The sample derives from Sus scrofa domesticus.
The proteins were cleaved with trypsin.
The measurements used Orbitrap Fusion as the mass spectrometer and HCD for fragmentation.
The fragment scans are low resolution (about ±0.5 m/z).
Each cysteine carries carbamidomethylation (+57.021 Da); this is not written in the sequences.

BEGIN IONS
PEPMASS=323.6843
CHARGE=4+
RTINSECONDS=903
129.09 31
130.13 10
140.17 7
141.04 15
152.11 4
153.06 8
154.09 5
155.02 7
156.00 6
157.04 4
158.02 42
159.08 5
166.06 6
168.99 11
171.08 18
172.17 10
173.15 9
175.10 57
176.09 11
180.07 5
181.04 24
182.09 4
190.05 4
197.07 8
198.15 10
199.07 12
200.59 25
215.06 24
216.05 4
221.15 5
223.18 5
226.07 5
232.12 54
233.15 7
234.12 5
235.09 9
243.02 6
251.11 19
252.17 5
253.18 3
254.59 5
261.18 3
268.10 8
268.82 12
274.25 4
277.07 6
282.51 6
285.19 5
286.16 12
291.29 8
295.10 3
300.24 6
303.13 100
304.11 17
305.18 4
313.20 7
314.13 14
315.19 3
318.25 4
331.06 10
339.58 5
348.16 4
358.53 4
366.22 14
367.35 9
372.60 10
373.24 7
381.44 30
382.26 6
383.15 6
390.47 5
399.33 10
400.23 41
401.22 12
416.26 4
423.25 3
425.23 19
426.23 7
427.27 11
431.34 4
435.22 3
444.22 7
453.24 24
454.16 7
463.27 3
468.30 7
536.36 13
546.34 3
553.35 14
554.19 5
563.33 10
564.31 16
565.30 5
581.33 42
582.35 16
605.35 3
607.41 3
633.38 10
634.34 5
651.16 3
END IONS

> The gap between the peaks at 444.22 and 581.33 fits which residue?
The gap amounts to 137.11; the matching residue is histidine (H) at residue mass 137.06.

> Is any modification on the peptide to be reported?
No, there is none to report.

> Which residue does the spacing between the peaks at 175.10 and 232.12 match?
Subtraction gives 57.02, which matches the residue mass of glycine (G) (57.02).

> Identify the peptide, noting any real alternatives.
KSDLHPTLPAGR
Estimated probability: 0.99
Alternative assignments: n/a

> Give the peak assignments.
175.10: y1, 198.15: b2-18, 199.07: b2-17, 215.06: y2-17, 232.12: y2, 286.16: y3-17, 291.29: b5(2+), 303.13: y3, 314.13: b3-17, 400.23: y4, 401.22: y4 13C, 425.23: y8(2+), 444.22: b4, 581.33: b5

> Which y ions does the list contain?
y1, y2, y3, y4 and y8.